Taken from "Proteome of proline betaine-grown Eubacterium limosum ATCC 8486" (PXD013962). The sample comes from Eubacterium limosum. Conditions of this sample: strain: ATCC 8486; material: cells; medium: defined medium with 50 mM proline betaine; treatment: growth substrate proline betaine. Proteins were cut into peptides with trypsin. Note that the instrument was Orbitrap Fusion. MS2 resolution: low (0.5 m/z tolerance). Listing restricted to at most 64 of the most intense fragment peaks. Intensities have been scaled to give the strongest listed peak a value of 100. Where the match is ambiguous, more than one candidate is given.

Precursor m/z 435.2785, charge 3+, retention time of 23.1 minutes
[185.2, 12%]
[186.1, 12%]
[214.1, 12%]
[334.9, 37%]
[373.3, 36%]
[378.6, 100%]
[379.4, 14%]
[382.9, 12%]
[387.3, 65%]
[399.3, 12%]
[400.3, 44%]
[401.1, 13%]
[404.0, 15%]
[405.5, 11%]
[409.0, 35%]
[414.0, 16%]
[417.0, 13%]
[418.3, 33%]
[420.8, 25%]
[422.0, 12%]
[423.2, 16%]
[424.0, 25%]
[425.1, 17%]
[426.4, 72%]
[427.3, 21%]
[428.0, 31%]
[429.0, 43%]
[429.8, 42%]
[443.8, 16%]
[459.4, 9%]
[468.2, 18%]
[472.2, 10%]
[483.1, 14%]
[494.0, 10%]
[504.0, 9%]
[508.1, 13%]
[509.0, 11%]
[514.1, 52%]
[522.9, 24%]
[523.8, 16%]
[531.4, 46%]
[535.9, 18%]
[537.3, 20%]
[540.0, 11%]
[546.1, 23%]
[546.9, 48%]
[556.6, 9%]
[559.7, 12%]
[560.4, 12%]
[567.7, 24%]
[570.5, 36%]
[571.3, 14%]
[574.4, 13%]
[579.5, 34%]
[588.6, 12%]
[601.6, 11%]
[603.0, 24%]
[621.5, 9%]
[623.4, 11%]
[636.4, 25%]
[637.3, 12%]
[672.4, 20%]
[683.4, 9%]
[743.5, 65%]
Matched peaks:
418.3	y4
531.4	y5 +L
334.9	y6(2+) +H
603.0	y11(2+)
636.4	b6
387.3	b7(2+) +H
443.8	b8(2+) +L
472.2	b9(2+) +G
522.9	b10(2+) +T
579.5	b11(2+) +L
185.2	a2 or b3(2+)
637.3	b6+i
Candidate sequences:
#1 VLRPGIHLGTLK | 0.99
Monoisotopic mass: 1302.8136 Da
Matched intensity: 22%
Cleavages seen: 7 of 11
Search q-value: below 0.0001
Neutral mass: 1302.814 Da
Order taken from the database: L2-I6